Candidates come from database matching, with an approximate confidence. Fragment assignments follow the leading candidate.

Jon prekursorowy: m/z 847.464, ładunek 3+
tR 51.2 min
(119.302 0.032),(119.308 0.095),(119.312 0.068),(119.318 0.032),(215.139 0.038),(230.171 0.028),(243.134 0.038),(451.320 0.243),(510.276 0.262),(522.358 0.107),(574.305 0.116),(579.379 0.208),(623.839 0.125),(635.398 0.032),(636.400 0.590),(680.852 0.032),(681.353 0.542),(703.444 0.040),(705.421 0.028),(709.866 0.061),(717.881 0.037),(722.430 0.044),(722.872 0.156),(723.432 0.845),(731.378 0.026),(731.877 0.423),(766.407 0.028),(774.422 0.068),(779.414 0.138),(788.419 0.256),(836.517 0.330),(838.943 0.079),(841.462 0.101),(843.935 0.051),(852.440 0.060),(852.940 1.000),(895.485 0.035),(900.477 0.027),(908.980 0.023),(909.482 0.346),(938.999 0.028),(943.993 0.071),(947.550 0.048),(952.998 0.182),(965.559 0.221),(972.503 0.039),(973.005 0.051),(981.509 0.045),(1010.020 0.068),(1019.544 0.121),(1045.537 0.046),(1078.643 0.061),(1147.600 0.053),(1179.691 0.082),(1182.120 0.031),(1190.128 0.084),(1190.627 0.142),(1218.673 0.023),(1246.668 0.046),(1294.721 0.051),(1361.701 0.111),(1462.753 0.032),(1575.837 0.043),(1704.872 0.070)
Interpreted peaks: int. TL (215.14) | int. IE (243.13) | y1 (451.32) | b7^2 (510.28) | y2 (522.36) | b8^2 (574.31) | y3 (579.38) | b9^2 (623.84) | y4 (636.40) | b10^2 (681.35) | b3 (703.44) | y5-H2O (705.42) | b11-H2O^2 (722.87) | y5 (723.43) | b11^2 (731.88) | b12-H2O^2 (779.41) | b12^2 (788.42) | y6 (836.52) | y14-NH3^2 (838.94) | precursor-H2O^3 (841.46) | b13-H2O^2 (843.94) | b13^2 (852.94) | b14-H2O^2 (900.48) | b14^2 (909.48) | b15-H2O^2 (943.99) | y7-H2O (947.55) | b15^2 (953.00) | y7 (965.56) | b16-H2O^2 (972.50) | b16-NH3^2 (973.01) | b16^2 (981.51) | b17^2 (1010.02) | b7 (1019.54) | b18^2 (1045.54) | y8 (1078.64) | b8 (1147.60) | y9 (1179.69) | a9 (1218.67) | b9 (1246.67) | y10 (1294.72) | b10 (1361.70) | b11 (1462.75) | b12 (1575.84) | b13 (1704.87)
Possible identities:
1) (tmtpro)-RIEGSGDQVDTLELSGGAK(tmtpro) - 0.99
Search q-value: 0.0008 | Source protein: Dynamin-3 (Dnm3, Q8BZ98) | Residues: 343-361 | Precursor neutral mass: 2539.370 Da | Residues the ladder does not order: R1-E3, G4-D7

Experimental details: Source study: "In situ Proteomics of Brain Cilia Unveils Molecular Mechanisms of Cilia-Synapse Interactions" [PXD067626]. Sample origin: Mus musculus. Streptavidin bead enrichment of biotinylated proteins, on-bead trypsin digestion, TMTpro labelling, pooling, high-pH reversed-phase fractionation (6 or 12 fractions); nanoLC on Accucore C18 with FAIMS on Orbitrap Exploris 480 or Ascend, HCD MS2. The sample: extract: streptavidin-enriched biotinylated proteins. Digestion of the proteins employed trypsin. Method used for fragmentation: HCD.